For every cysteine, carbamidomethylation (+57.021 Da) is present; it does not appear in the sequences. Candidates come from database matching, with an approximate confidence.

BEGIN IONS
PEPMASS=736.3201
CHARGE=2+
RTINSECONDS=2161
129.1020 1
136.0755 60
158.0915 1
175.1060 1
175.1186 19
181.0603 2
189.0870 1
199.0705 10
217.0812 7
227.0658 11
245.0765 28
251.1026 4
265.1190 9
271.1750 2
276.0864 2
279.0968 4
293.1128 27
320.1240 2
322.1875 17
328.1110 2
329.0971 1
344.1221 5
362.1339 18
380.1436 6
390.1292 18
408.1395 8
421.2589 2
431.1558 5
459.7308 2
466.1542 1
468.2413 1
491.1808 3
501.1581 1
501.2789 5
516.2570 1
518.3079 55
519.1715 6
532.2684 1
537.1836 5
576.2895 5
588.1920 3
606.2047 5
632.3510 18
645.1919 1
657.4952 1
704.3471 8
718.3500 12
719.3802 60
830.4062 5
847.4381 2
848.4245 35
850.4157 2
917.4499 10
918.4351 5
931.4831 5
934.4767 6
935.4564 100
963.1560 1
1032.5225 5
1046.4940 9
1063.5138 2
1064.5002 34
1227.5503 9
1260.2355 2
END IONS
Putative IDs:
* EDYESQ(deam)SNPVFR, 99%
Formula: C63H90N16O25
Mass error: -0.4 ppm
Matched intensity: 81%
Cleavages seen: 10 of 11
Protein: Chloride channel CLIC-like protein 1 (CLCC1, Q96S66)
Order not shown by the fragments: E1-D2
Explained peaks: 136.0755 [imm(Y)], 158.0915 [y1-NH3], 175.1186 [y1], 217.0812 [a2], 227.0658 [b2-H2O], 245.0765 [b2], 251.1026 [int DY-CO], 265.1190 [int YE-CO], 279.0968 [int DY], 293.1128 [int YE], 322.1875 [y2], 380.1436 [a3], 390.1292 [b3-H2O], 408.1395 [b3], 421.2589 [y3], 501.2789 [y4-NH3], 518.3079 [y4], 519.1715 [b4-H2O], 537.1836 [b4], 606.2047 [b5-H2O], 632.3510 [y5], 719.3802 [y6], 848.4245 [y7], 917.4499 [y8-H2O], 918.4351 [y8-NH3], 935.4564 [y8], 1046.4940 [y9-H2O], 1064.5002 [y9]

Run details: In terms of species, the sample is from Homo sapiens. Proteolysis was carried out with trypsin. MS2 fragmentation method: HCD.